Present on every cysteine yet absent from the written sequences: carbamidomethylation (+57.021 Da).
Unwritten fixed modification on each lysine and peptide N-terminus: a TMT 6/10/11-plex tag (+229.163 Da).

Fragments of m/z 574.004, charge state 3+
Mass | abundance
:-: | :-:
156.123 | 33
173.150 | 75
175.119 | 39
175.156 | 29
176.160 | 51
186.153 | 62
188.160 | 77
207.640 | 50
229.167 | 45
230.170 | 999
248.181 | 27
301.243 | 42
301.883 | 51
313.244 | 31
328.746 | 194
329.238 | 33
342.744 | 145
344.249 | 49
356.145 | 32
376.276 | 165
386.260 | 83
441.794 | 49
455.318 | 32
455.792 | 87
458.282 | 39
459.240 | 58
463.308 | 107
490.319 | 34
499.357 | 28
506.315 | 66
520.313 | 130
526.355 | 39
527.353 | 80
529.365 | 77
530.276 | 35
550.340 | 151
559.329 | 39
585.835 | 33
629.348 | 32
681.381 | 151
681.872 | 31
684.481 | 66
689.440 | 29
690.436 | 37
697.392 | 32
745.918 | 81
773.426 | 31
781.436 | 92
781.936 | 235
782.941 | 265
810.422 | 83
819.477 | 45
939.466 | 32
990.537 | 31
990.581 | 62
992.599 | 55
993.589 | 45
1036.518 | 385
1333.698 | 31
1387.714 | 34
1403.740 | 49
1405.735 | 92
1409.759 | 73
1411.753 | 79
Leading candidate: PKPEEMSSK
Confidence in the match: high
Lower-ranked matches: -
Mods: only the fixed ones
Chemical formula: C67[13C]12H133N14[15N]3O22S
Matched intensity: 47%
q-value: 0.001
Protein match: Myosin light chain 4 (Myl4, P09541)
Location: 97-105
Organism: Mus musculus
Order not fixed by the main ion series: none
Peak assignments:
intact tag	230.17
b2^2	342.74
internal-PEE	356.15
y1	376.28
b4^2	455.79
y2	463.31
b5^2	520.31
y3	550.34
b6^2	585.84
b7^2	629.35
y4	681.38
b2	684.48
y8^2	697.39
y5	810.42
y6	939.47
y7	1036.52

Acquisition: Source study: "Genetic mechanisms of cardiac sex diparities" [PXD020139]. The sample comes from Mus musculus. Conditions of this sample: material: heart; mixed conditions: sexes and strains or genotypes in one TMT set; fraction: 3. Digestion of the proteins employed trypsin. Instrument: Q Exactive HF; fragmentation: HCD.